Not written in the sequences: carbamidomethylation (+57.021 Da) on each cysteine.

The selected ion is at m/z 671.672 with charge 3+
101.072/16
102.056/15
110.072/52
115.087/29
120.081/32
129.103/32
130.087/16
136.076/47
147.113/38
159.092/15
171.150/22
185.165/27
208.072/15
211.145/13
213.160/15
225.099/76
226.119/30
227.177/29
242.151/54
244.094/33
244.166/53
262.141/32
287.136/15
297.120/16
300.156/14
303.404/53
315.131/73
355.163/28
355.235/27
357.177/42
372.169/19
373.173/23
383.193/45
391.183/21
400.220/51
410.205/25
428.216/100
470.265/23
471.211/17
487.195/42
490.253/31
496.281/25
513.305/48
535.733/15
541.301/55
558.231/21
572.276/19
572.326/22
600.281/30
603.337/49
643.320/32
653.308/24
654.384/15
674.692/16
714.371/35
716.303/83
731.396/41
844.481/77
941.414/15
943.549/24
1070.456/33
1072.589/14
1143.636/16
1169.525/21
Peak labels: y1+ (147.113), y2+ (262.141), y3+ (391.183), y4+ (490.253), y5+ (603.337), y6+ (731.396), y7+ (844.481), y8+ (943.549), y9+ (1072.589), b6+ (716.303), b8+ (941.414), b8++ (471.211), b9+ (1070.456), b9++ (535.733), b10+ (1169.525), y1-H2O+ (129.103), y1-NH3+ (130.087), y3-H2O+ (373.173), y6-NH3+ (714.371), int EPQ (355.163), int LQL (355.235), int QEV (357.177), int QEVL (470.265), imm Q (101.072), imm E (102.056), imm H (110.072), imm Y (136.076)
Proposed sequence: YTQHGEPQEVLQLVEDK
Posterior probability: 0.99
Chemical formula: C88H137N23O31
Calculated monoisotopic mass: 2011.9851 Da
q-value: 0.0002
Neutral mass: 2011.994 Da

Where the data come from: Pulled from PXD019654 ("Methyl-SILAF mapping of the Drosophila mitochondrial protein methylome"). The sample was obtained from Drosophila melanogaster. Digestion was done with trypsin. Peptides were fragmented with HCD.